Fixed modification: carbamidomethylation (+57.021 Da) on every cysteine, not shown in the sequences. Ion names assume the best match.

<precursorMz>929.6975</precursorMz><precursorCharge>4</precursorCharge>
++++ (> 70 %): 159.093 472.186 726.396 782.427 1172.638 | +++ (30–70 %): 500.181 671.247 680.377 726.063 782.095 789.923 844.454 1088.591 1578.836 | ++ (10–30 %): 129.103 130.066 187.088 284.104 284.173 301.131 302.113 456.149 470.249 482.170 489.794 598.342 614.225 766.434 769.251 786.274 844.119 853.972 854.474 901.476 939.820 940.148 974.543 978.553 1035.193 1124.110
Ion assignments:
  159.093 W immonium
  472.186 a4
  726.396 y19^3 13C
  782.427 y21^3 13C
  1172.638 y21^2
  789.923 y14^2
  1088.591 y19^2
  500.181 b4
  726.063 y19^3
  844.454 y22^3 13C
  782.095 y21^3
  671.247 b6
  680.377 y6
  1578.836 y14
  844.119 y22^3
  598.342 int(PMLQK)
  940.148 y25^3 13C
  769.251 b7-NH3
  614.225 b5
  854.474 y15^2 13C
  302.113 int(DW)
  1124.110 y20^2
  301.131 int(WN)
  786.274 b7
  974.543 y17^2
  853.972 y15^2
  901.476 y24^3
  284.173 y2
  129.103 y1-H2O
  939.820 y25^3
  482.170 b4-H2O
  470.249 int(PMLQ)
  489.794 y9^2
First choice: [-17.0265]-QSDWNGDLDGDWPAPMLQKPPYQDGLKPEGIHK (confident)
Mods: cyclisation to pyroglutamate on the N-terminus
Formula: C167H243N43O52S
Bonds covered: 16 of 32
Protein match: Calreticulin-3 (CALR3, Q96L12)
Protein positions: 240-272
Protein's organism: Homo sapiens
Neutral mass: 3714.761 Da

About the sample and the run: Organism of origin: Homo sapiens. Proteins were proteolysed with trypsin. Fragmentation method: HCD.